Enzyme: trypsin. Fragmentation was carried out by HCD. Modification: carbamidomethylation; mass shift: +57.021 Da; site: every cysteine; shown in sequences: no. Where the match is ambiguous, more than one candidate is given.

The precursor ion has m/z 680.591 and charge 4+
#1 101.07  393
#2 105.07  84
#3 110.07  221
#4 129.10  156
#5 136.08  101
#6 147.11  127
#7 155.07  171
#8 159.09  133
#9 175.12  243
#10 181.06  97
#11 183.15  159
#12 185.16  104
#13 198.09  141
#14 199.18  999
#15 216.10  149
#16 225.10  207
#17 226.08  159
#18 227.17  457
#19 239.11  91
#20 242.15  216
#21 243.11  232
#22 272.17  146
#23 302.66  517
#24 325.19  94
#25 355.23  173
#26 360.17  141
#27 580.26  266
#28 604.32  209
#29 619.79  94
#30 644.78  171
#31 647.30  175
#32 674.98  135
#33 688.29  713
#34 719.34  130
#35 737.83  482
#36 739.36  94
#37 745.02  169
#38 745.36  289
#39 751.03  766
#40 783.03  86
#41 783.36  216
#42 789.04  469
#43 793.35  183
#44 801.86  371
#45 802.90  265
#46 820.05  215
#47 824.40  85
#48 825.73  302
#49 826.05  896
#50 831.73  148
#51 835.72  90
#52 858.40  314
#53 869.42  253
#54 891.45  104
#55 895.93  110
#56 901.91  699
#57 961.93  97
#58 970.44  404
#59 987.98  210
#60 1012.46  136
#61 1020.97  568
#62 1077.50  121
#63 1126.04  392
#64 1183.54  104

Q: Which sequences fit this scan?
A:
- ILQNPITHSLQVSESTHDDSRGER (99%)

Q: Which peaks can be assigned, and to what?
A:
* 101.07 = Imm-Q
* 110.07 = Imm-H
* 175.12 = y1
* 199.18 = a2
* 225.10 = int. HS
* 227.17 = b2
* 239.11 = int. TH
* 242.15 = int. LQ
* 243.11 = int. QN
* 302.66 = y5 2+
* 325.19 = int. NPI
* 355.23 = b3
* 360.17 = y6 2+
* 580.26 = y10 2+
* 604.32 = y5
* 644.78 = y11 2+
* 647.30 = y17 3+
* 688.29 = y12 2+
* 719.34 = y6
* 737.83 = y13 2+
* 751.03 = y20 3+
* 789.04 = y21 3+
* 793.35 = y14-NH3 2+
* 801.86 = y14 2+
* 831.73 = y22 3+
* 858.40 = y15 2+
* 869.42 = y23 3+
* 901.91 = y16 2+
* 961.93 = y17-NH3 2+
* 970.44 = y17 2+
* 1012.46 = y18-NH3 2+
* 1020.97 = y18 2+
* 1077.50 = y19 2+
* 1126.04 = y20 2+

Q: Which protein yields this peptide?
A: Centrosome-associated protein ALMS1 (ALMS1, Q8TCU4), residues 3635 to 3658.